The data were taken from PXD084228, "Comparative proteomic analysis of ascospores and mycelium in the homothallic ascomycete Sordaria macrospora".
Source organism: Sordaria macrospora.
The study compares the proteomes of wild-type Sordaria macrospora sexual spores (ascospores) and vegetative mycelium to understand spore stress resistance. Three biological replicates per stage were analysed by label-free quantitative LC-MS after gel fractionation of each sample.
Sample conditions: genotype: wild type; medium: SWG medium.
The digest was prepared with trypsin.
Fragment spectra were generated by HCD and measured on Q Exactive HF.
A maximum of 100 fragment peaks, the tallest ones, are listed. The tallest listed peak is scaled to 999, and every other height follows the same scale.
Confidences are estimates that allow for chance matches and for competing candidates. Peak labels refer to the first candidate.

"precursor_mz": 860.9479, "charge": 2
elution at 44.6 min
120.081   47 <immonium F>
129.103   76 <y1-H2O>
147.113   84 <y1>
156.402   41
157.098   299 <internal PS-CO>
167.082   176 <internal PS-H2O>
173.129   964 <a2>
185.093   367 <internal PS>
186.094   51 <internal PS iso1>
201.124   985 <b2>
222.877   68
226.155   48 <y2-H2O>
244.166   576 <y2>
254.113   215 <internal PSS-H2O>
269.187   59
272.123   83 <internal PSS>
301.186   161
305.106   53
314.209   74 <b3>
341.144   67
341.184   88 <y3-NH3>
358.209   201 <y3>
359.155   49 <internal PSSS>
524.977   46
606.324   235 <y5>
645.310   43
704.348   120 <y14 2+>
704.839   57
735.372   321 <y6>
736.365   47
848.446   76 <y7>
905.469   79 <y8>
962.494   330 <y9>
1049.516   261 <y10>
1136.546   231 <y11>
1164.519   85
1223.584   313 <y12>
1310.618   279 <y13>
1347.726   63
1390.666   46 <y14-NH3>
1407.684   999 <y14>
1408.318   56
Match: SLIPSSSSGGIETFNPK 0.99
Modifications: none
Theoretical neutral mass: 1719.8679 Da
Error: +7.7 ppm
Matched intensity: 90%
Bond coverage: 14 of 16
Protein match: SHSP domain-containing protein (SMACR_09240, A0A8S8ZPG0)
Residues: 45-61
Organism: Sordaria macrospora
Peptide ends: one end was not made by the enzyme
Residues the ladder does not order: S1-L2, T13-F14